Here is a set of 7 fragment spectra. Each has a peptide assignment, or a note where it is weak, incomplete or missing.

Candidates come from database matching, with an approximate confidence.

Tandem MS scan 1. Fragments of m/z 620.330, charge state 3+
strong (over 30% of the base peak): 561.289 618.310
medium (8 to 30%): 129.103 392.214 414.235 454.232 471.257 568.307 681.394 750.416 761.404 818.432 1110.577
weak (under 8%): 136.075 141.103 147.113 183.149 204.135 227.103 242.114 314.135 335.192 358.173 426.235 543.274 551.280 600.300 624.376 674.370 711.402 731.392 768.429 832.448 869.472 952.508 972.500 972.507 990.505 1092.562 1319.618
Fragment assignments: nothing assigned
ID: no peptide assigned

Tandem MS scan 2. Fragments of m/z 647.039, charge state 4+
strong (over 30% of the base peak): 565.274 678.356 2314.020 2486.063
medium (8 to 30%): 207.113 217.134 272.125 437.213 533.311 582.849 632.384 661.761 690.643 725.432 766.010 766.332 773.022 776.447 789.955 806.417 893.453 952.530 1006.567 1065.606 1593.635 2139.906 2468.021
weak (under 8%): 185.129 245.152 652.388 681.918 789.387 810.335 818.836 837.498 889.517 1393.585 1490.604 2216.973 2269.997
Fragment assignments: 272.125 = b_3, 437.213 = y_3, 565.274 = y_4, 678.356 = y_5, 690.643 = y_17+++, 789.387 = y_6-NH3, 806.417 = y_6, 893.453 = y_7, 1593.635 = b_14, 2216.973 = y_18, 2314.020 = y_19, 2486.063 = y_21
ID: VGDPFHDETFQGPQVSQLQFDR, carrying a calcium ion in place of two protons (+37.947 Da) at an undetermined site
Reliability: possible, 40%
Lower-ranked matches: something unlisted [possible, 60%]

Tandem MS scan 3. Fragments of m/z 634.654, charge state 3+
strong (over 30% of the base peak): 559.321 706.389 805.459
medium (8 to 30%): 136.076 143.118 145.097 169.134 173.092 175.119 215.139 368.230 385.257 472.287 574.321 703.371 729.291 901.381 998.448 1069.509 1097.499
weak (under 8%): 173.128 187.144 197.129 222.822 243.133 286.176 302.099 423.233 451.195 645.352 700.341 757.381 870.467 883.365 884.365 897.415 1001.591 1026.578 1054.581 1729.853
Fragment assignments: 145.097 = a_2, 169.134 = PV-CO internal, 173.092 = b_2, 175.119 = y_1, 197.129 = PV internal, 368.230 = y_3-NH3, 385.257 = y_3, 451.195 = b_8++, 472.287 = y_4, 559.321 = y_5, 706.389 = y_6, 805.459 = y_7, 883.365 = b_8-H2O, 901.381 = b_8, 1069.509 = a_10, 1097.499 = b_10
ID: ATGNTHTW(+31.99)PVVFSSPIR
Reliability: likely, 80%
Lower-ranked matches: something unlisted [unlikely, 20%]

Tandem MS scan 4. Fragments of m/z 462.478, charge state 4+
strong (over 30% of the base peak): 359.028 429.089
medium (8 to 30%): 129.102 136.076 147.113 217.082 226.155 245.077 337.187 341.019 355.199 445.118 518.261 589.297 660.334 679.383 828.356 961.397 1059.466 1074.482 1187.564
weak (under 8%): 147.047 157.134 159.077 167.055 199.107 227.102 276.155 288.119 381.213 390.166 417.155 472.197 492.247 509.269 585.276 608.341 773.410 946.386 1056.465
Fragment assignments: 129.102 = y_1-H2O, 136.076 = imm. Y, 147.113 = y_1, 199.107 = PE-CO internal, 226.155 = b_2, 227.102 = PE internal, 337.187 = b_3-H2O, 355.199 = b_3, 381.213 = y_3, 390.166 = PEY internal, 472.197 = y_8-H2O++, 492.247 = y_4-NH3, 509.269 = y_4, 518.261 = b_4, 585.276 = y_10-H2O++, 589.297 = b_5, 608.341 = y_5, 660.334 = b_6, 679.383 = y_6, 828.356 = y_7-H2O, 961.397 = y_8, 1056.465 = y_9-H2O, 1074.482 = y_9, 1187.564 = y_10
ID: KPEYAALIDEAVQYAK + a calcium ion in place of two protons (+37.947 Da) (site open)
Reliability: probable, 90%

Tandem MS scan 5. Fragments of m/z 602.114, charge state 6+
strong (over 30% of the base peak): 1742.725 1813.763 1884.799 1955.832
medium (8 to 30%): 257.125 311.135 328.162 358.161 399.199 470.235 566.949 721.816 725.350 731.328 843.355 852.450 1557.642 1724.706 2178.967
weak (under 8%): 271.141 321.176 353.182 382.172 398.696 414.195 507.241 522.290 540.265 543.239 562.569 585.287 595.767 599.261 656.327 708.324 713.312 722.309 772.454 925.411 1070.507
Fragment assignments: 257.125 = QQ internal, 271.141 = QAA internal, 321.176 = y_3, 328.162 = AQQ internal, 358.161 = b_3, 399.199 = AQQA internal, 414.195 = DLNA internal, 507.241 = y_5, 562.569 = y_16+++, 585.287 = b_5, 595.767 = y_11++, 656.327 = b_6, 713.312 = y_7-H2O, 721.816 = y_13++, 725.350 = b_7-H2O, 731.328 = y_7, 843.355 = y_16++, 925.411 = y_9, 1070.507 = b_10, 1557.642 = y_14, 1724.706 = y_17-H2O, 1742.725 = y_17, 1813.763 = y_18, 1884.799 = y_19, 1955.832 = y_20, 2178.967 = y_22-H2O
ID: IEDLNASAQQAAAQQLAAAGGADHDH(+57.02)AGHSHGESSK
Reliability: unlikely, 20%
Lower-ranked matches: IEDLNASAQQAAAQQLAAAGGADHDHAGH(+57.02)SHGESSK [unlikely, 10%]; something unlisted [likely, 70%]
These differ only in where the modification sits.

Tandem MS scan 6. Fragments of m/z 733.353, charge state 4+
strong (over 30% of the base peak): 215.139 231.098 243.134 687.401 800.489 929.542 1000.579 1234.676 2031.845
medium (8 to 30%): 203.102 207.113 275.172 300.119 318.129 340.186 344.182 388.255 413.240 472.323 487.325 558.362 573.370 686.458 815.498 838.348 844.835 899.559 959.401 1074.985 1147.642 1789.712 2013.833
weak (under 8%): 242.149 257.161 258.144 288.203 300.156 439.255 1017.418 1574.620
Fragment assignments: 203.102 = ET-CO internal, 215.139 = a_2, 231.098 = ET internal, 242.149 = LQ internal, 243.134 = b_2, 257.161 = y_2-H2O, 258.144 = y_2-NH3, 275.172 = y_2, 300.156 = EAV internal, 340.186 = PIE internal, 344.182 = b_3, 388.255 = y_3, 413.240 = VLEA internal, 439.255 = PIEV internal, 487.325 = y_4, 558.362 = y_5, 687.401 = y_6, 800.489 = y_7, 899.559 = y_8, 1074.985 = y_19++, 2013.833 = b_18-H2O, 2031.845 = b_18
ID: LETPIEVPQGEQDAEENNVLEAVLQK with a calcium ion in place of two protons (+37.947 Da); the site is not settled
Reliability: possible, 40%
Lower-ranked matches: something unlisted [possible, 60%]

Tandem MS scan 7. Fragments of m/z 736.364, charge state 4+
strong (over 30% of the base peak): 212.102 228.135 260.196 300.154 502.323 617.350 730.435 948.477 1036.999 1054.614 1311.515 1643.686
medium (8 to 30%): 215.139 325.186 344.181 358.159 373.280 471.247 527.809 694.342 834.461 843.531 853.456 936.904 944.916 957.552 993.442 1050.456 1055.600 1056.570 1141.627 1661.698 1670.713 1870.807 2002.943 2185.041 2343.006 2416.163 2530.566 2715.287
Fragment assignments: 212.102 = PN internal, 215.139 = IT internal, 228.135 = b_2, 260.196 = y_2, 300.154 = IGE internal, 325.186 = PNL internal, 344.181 = EIT internal, 358.159 = LDE internal, 373.280 = y_3, 471.247 = LLDE internal, 502.323 = y_4, 527.809 = y_9++, 617.350 = y_5, 730.435 = y_6, 957.552 = y_8, 1036.999 = y_18++, 1054.614 = y_9, 1311.515 = b_12, 1670.713 = b_15-H2O, 1870.807 = b_17-H2O, 2416.163 = y_21, 2715.287 = y_24
ID: NIGEITELAGC(+57.02)DYLTISPNLLDELLK with a calcium ion in place of two protons (+37.947 Da) (unlocalised)
Reliability: probable, 90%

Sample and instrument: In terms of species, the sample is from Verticillium dahliae JR2. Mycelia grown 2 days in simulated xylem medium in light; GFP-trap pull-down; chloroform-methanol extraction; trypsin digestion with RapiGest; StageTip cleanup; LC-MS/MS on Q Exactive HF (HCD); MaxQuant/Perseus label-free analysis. Digestion: trypsin. Mass spectrometer used: Q Exactive HF. Where isotope peaks gave a fragment's charge, it was converted to its singly charged m/z.